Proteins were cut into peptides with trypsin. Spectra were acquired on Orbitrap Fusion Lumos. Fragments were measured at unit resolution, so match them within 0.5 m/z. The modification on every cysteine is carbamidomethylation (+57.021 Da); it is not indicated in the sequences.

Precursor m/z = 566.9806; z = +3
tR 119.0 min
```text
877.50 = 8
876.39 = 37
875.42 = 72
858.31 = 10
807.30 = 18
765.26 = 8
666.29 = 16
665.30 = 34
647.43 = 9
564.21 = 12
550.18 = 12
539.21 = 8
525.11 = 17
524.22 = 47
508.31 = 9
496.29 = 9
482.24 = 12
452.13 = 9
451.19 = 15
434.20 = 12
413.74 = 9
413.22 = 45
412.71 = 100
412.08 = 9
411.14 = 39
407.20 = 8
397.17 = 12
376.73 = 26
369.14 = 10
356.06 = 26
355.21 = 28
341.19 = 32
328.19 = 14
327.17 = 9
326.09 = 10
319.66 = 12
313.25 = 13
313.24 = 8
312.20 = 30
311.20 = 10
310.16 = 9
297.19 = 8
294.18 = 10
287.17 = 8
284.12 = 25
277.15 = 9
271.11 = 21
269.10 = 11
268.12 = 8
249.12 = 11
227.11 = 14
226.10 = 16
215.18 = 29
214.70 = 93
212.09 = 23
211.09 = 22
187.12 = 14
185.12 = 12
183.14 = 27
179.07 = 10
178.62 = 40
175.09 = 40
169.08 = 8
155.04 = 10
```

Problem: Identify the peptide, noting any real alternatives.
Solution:
1. RRDLPADPLTLFER (high)

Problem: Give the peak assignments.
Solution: 412.71 (b7^2), 214.70 (b3^2), 875.42 (y7), 524.22 (b4-NH3), 175.09 (y1), 411.14 (b3-NH3 or b11-H2O^3), 876.39 (y7 iso1), 665.30 (y5), 355.21 (b6^2), 271.11 (b4^2), 525.11 (b4-NH3 iso1), 666.29 (y5 iso1), 451.19 (y3), 564.21 (y4), 319.66 (b5^2), 434.20 (y3-NH3)

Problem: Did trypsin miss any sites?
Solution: Uncut after R1 and R2; total 2.

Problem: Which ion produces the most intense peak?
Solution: The annotation at m/z 412.71 is b7^2, which stands for the first 7 residues (RRDLPAD), charge 2+.

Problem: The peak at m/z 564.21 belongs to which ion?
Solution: The peak at m/z 564.21 comes from y4, that is, the last 4 residues (LFER), charge 1+.

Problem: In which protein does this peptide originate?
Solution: Pyridoxine/pyridoxamine 5'-phosphate oxidase (pdxH, Q8X647), residues 24 to 37.